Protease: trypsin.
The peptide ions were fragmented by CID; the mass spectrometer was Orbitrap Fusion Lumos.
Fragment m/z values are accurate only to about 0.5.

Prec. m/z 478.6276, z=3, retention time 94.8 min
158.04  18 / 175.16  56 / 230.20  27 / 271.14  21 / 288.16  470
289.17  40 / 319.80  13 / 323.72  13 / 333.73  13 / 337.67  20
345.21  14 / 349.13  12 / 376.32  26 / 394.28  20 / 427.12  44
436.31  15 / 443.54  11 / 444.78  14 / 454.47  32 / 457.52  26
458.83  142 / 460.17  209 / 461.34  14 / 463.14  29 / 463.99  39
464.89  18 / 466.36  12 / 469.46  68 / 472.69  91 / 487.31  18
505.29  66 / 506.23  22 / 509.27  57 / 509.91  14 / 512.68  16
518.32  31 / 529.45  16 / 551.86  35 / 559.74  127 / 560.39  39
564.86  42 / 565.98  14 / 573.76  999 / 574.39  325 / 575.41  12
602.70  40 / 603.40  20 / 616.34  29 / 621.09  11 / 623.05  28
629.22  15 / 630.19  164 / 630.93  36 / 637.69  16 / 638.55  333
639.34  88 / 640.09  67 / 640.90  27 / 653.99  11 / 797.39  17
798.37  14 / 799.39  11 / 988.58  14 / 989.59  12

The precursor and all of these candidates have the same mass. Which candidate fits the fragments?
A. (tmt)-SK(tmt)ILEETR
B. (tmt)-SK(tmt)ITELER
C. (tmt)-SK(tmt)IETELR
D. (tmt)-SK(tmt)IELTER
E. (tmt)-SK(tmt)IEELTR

Answer: C

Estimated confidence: 99%
Assigned peaks: 175.16 is y1, 271.14 is y2-NH3, 288.16 is y2, 394.28 is b3++, 458.83 is b4++, 472.69 is prec-H2O+++, 509.27 is b5++, 518.32 is y4, 559.74 is y7++, 564.86 is b6-H2O++, 573.76 is b6++, 630.19 is b7++ or y5-NH3